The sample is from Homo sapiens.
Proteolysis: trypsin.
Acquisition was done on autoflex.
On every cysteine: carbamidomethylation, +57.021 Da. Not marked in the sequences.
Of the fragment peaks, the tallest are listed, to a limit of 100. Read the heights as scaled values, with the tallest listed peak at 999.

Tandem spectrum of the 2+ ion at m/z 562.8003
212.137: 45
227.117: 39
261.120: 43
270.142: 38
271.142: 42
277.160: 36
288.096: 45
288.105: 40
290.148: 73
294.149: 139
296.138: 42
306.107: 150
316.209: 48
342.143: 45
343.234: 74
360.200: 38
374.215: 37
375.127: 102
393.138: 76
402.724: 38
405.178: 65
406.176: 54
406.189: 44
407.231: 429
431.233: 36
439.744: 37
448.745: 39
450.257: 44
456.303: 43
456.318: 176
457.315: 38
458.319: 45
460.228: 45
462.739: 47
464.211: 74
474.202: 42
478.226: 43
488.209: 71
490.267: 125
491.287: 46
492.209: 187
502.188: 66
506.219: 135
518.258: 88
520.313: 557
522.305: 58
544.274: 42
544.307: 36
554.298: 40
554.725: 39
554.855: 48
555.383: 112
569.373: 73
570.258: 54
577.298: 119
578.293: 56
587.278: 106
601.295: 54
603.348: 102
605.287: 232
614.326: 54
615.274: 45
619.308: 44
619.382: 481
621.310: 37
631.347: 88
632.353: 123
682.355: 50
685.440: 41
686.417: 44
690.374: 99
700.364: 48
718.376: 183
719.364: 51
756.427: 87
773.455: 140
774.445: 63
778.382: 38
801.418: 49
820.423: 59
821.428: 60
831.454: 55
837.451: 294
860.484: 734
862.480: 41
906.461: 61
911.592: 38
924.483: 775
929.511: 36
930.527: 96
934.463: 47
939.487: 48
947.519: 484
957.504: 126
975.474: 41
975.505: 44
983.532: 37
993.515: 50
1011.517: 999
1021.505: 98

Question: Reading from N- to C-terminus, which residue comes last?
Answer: K = lysine.

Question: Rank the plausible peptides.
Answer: ISSLTSEIM[+15.9949]K
Chance of being right: 0.85
Lower-ranked matches: something unlisted, 0.15

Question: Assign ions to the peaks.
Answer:
m/z 270.142: b3-18
m/z 294.149: y2
m/z 407.231: y3
m/z 462.739: y8^2
m/z 518.258: y4-18
m/z 554.298: precursor-17^2
m/z 605.287: y5-18
m/z 690.374: a7
m/z 700.364: b7-18
m/z 718.376: b7
m/z 773.455: y7-64
m/z 820.423: y7-17
m/z 821.428: y7-17 13C
m/z 831.454: b8
m/z 837.451: y7
m/z 860.484: y8-64
m/z 906.461: y8-18
m/z 924.483: y8
m/z 947.519: y9-64
m/z 993.515: y9-18
m/z 1011.517: y9